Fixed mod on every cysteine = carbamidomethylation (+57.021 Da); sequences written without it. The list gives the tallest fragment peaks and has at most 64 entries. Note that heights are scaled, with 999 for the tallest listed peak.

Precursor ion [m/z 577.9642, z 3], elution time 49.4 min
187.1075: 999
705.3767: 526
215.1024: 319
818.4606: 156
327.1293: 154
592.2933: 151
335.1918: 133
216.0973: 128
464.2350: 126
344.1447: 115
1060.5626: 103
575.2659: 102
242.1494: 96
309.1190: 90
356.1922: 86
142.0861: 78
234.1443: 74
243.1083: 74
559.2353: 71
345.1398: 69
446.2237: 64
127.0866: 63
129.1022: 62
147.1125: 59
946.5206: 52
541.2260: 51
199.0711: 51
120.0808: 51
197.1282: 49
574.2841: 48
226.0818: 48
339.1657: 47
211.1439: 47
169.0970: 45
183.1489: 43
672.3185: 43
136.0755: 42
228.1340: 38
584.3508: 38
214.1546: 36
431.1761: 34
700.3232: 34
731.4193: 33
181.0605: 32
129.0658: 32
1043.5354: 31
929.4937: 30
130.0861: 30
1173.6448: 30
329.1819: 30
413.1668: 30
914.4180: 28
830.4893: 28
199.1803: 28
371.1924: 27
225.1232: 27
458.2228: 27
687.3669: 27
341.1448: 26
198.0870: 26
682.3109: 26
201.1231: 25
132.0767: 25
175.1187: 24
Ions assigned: 147.1125 -> y1 +K, 234.1443 -> y2 +S, 335.1918 -> y3 +T, 464.2350 -> y4 +E, 592.2933 -> y5 +Q, 705.3767 -> y6 +L, 818.4606 -> y7 +I, 946.5206 -> y8 +Q, 1060.5626 -> y9 +N, 1173.6448 -> y10 +I, 215.1024 -> b2 +DV, 344.1447 -> b3 +E, 431.1761 -> b4 +S, 559.2353 -> b5 +Q, 672.3185 -> b6 +I, 914.4180 -> b8 +NQ, 129.1022 -> y1-H2O, 130.0861 -> y1-NH3, 446.2237 -> y4-H2O, 574.2841 -> y5-H2O, 575.2659 -> y5-NH3, 687.3669 -> y6-H2O, 929.4937 -> y8-NH3, 1043.5354 -> y9-NH3, 413.1668 -> b4-H2O, 541.2260 -> b5-H2O, 187.1075 -> a2, 198.0870 -> internal SQ-H2O, 214.1546 -> internal QI-CO, 216.0973 -> internal SQ, 228.1340 -> internal IN, 242.1494 -> internal QI, 243.1083 -> internal NQ, 327.1293 -> internal ESQ-H2O, 329.1819 -> internal SQI, 345.1398 -> internal ESQ, 356.1922 -> internal QIN, 371.1924 -> internal LQE, 458.2228 -> internal ESQI
Potential peptides: {"DVESQINQILQETSK": 0.99}
Chemical formula: C72H122N20O29
Precursor error: +1.2 ppm
Share of listed intensity explained: 81%
Backbone bonds with an ion: 13 of 14
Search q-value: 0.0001
Protein match: Extracellular solute-binding protein family 1 (Cthe_1020, A3DE73)
Position in protein: 445-459
Residues whose order the peaks leave open: D1-V2

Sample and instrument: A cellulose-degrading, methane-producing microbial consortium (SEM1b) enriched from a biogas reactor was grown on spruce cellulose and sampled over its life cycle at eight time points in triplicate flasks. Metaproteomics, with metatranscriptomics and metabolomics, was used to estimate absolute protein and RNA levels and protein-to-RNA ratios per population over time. Proteins were subjected to digestion with trypsin. Instrument = Q Exactive; fragmentation = HCD.